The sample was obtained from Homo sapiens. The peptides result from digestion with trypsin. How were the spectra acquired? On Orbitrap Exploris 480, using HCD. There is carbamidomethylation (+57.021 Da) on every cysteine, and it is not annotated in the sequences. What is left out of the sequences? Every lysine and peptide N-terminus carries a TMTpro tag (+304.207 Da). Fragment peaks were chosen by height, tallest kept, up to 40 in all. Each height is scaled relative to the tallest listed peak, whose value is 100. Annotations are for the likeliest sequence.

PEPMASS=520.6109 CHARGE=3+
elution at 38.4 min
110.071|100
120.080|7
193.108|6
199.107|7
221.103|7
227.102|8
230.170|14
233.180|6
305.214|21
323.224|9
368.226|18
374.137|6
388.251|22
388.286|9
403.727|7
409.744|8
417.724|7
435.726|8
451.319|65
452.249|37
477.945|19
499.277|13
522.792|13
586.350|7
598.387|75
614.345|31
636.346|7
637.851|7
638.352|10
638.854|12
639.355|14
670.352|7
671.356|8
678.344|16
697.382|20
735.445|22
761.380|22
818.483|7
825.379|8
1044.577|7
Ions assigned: y1 +K = 451.319, y2 +F = 598.387, y3 +H = 735.445, y3^2 = 368.226, b1 +M[+15.9949] = 452.249, b3 +PE = 678.344, b4 +M[+15.9949] = 825.379, y4-CH4SO = 818.483, y6-CH4SO = 1044.577, b3-CH4SO = 614.345, b4-CH4SO = 761.380, p-CH4SO^3 = 499.277, internal-PE-CO = 199.107, internal-PE = 227.102, internal-PEM[+15.9949] = 374.137, Imm-H = 110.071, Imm-F = 120.080, intact tag = 305.214
Peptide call: M[+15.9949]PEM[+15.9949]HFK (confidence 99%)
Modifications: oxidation on M1 and oxidation on M4 | Chemical formula: C57[13C]14H112N12[15N]4O18S2 | Calculated monoisotopic mass: 1558.8133 Da | Precursor mass error: -1.6 ppm | Explained intensity: 67% | From protein: Neuroblast differentiation-associated protein AHNAK (AHNAK, Q09666) | Order not fixed by the main ion series: P2-E3